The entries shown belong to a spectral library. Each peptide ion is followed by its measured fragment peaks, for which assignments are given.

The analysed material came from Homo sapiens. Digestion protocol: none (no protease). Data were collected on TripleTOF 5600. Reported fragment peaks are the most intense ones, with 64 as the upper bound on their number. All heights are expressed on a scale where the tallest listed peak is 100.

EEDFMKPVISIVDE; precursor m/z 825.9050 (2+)
1176.612 <100>
271.148 <90>
1289.665 <83> b11
503.182 <83>
263.083 <82>
1158.552 <82> b10-H2O
356.120 <81>
1140.542 <78>
1158.595 <75>
201.123 <74>
503.175 <72> b4-H2O
525.347 <70>
356.107 <67> b3-H2O
475.190 <61>
1176.578 <60>
636.327 <59> b11-H2O^2
1089.518 <58> b9
362.149 <58> y3
652.231 <53> b5
638.436 <52>
263.087 <52> y2
503.156 <52>
1289.705 <51>
481.142 <49>
481.158 <49>
1158.576 <49>
1389.590 <49>
215.119 <48>
438.309 <47> int(KPVI)
1309.646 <47>
397.245 <47> int(PVIS)
1989.177 <47>
1914.935 <46>
1271.592 <46> b11-H2O
362.163 <45>
1252.605 <45>
1140.579 <44>
148.063 <43> y1
1445.628 <40>
521.185 <40> b4
245.077 <40> y2-H2O
1388.725 <40> b12
1370.734 <39> b12-H2O
1365.703 <39>
503.163 <39>
503.188 <39>
226.121 <39>
493.191 <39> a4
215.103 <38>
393.238 <38>
369.111 <38>
393.244 <37>
1043.516 <37>
1176.568 <37> b10
1176.587 <37>
1072.547 <37>
1158.511 <37>
440.218 <37>
1133.555 <37>
1091.586 <36>
1089.568 <36>
1089.582 <36>
830.356 <36>
239.151 <36>
ID confidence: 99%

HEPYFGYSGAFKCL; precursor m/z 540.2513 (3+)
731.311 <100> b6
136.077 <76> Imm-Y
731.346 <71>
725.376 <66>
527.223 <66> b4
731.319 <62>
725.358 <57>
136.070 <50>
120.084 <49>
267.104 <49>
638.340 <48>
1079.091 <44>
638.322 <44>
527.234 <43>
129.105 <43>
120.078 <42> Imm-F
731.329 <42>
267.113 <39> b2
725.346 <37>
725.369 <37> y7
129.100 <35>
527.247 <35>
894.384 <35> b7
136.084 <33>
276.165 <32>
1019.540 <31>
674.306 <30> b5
725.388 <29>
731.300 <29>
638.353 <28>
110.071 <28> Imm-H
894.362 <26>
662.303 <26>
725.395 <25>
510.287 <24> y4
715.406 <23>
715.441 <23>
715.449 <23>
1618.840 <22>
1078.633 <22>
674.277 <22>
888.412 <21> y8
731.359 <21>
638.333 <20> y6
662.279 <20>
385.169 <20>
527.206 <19>
233.129 <19>
534.579 <19> p-NH3^3
646.291 <19>
1396.753 <19>
421.220 <18>
205.090 <17>
616.364 <17>
894.418 <17>
1255.602 <17> y11
1231.534 <17>
662.295 <16>
1155.600 <16>
581.322 <16> y5
638.308 <16>
276.174 <16>
997.492 <15>
477.228 <15>
ID confidence: 99%

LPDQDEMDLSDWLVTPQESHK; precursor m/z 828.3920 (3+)
725.366 <100>
925.477 <96> y8
725.353 <85> y6
826.405 <79> y7
136.076 <71>
1259.520 <65> b11
725.377 <58>
226.115 <57>
944.373 <57>
826.421 <51>
159.089 <50>
707.357 <46> y6-H2O
2482.162 <45>
1259.529 <44>
725.389 <42>
341.140 <42> int(PDQ)
1259.495 <39>
944.361 <37> b8
159.094 <36> Imm-W
826.397 <35>
826.437 <35>
925.464 <32>
925.494 <32>
1259.544 <31>
1259.470 <31>
1057.493 <29>
500.262 <29> y4
944.350 <28>
925.502 <28>
101.068 <27> Imm-Q
1259.578 <26>
3054.533 <24>
456.171 <23> int(PDQD)
925.456 <23>
1057.420 <23> b9
1144.435 <21>
395.232 <21>
689.289 <21>
1169.394 <21>
302.104 <20>
944.392 <20>
944.401 <20>
272.173 <20>
579.264 <20>
1038.521 <20>
1038.548 <20> y9
619.321 <20>
725.337 <19>
709.324 <19>
681.302 <19>
456.178 <19>
925.431 <18>
456.160 <18>
159.082 <18>
925.444 <18>
420.197 <17>
698.290 <17> b6
425.163 <17>
369.165 <17>
373.180 <17>
284.177 <17> y2
257.123 <17>
239.153 <16>
944.386 <16>
ID confidence: 99%